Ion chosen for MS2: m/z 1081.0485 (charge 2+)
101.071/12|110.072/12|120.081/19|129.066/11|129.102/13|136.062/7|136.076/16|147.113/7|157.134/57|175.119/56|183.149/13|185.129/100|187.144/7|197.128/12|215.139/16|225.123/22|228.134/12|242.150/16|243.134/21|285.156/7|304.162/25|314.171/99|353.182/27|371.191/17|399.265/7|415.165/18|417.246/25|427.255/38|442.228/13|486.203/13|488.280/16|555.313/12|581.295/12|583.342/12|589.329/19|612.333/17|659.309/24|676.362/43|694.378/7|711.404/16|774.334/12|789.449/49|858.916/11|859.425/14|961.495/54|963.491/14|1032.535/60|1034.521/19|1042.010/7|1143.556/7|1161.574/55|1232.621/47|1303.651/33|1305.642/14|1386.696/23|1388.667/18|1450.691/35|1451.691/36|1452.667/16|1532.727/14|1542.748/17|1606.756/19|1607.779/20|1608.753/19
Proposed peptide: ALELQGVM(+15.99)AAEAGDLSTALER
P(correct): 0.99
Chemical formula: C90H153N25O34S
Backbone bonds with an ion: 18 of 20
From protein: Tetratricopeptide repeat protein 36 (TTC36, A6NLP5)
Stretches of unproven order: A1-L2, G13-D14
Identified fragments: 185.129 -> b2, 314.171 -> b3, 1032.535 -> y10, 157.134 -> a2, 175.119 -> y1, 1161.574 -> y11, 961.495 -> y9, 789.449 -> y7, 1232.621 -> y12, 676.362 -> y6, 427.255 -> b4, 1451.691 -> y14 isotope, 1450.691 -> y14, 1303.651 -> y13, 353.182 -> internal ELQ-H2O, 304.162 -> y2, 417.246 -> y3, 1386.696 -> y14-CH4SO, 225.123 -> internal LE-H2O, 243.134 -> internal LE, 589.329 -> y5, 371.191 -> internal ELQ, 612.333 -> b6, 488.280 -> y4, 215.139 -> internal LE-CO, 711.404 -> b7, 242.150 -> internal LQ, 859.425 -> y17-H2O++ isotope, 1532.727 -> y15-NH3, 101.071 -> immonium Q, 581.295 -> y11++, 555.313 -> b5, 858.916 -> y17-H2O++, 129.066 -> internal AG, 1143.556 -> y11-H2O, 694.378 -> b7-NH3, 285.156 -> internal QGV

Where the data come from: Species: Homo sapiens. Sample details: method: Q Exactive, LC-MS/MS. The digesting enzyme was trypsin. The experiment used HCD for fragmentation.